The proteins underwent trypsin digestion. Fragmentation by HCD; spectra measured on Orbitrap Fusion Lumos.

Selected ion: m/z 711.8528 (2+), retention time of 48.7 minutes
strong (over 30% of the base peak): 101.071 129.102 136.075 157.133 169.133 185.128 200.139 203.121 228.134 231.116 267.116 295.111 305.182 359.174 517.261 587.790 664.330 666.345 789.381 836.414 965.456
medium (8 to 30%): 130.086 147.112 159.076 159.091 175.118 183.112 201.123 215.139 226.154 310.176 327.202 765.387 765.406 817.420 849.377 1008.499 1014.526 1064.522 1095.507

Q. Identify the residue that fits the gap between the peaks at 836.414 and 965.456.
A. Observed 129.042, residue mass 129.043, matched to glutamate (E).

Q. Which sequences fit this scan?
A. MVQVEATFPDGTK (firm)

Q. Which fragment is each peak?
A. 101.071 is immonium Q; 129.102 is y1-H2O; 130.086 is y1-NH3; 147.112 is y1; 159.076 is internal GT; 200.139 is internal VQ-CO; 203.121 is a2; 228.134 is internal VQ; 231.116 is b2; 305.182 is y3; 327.202 is internal VQV; 359.174 is b3; 517.261 is y5; 587.790 is y11-H2O++; 664.330 is y6; 836.414 is y8; 965.456 is y9; 1064.522 is y10

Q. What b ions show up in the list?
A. b2 and b3.

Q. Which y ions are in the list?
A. y1, y3, y5, y6, y8, y9 and y10.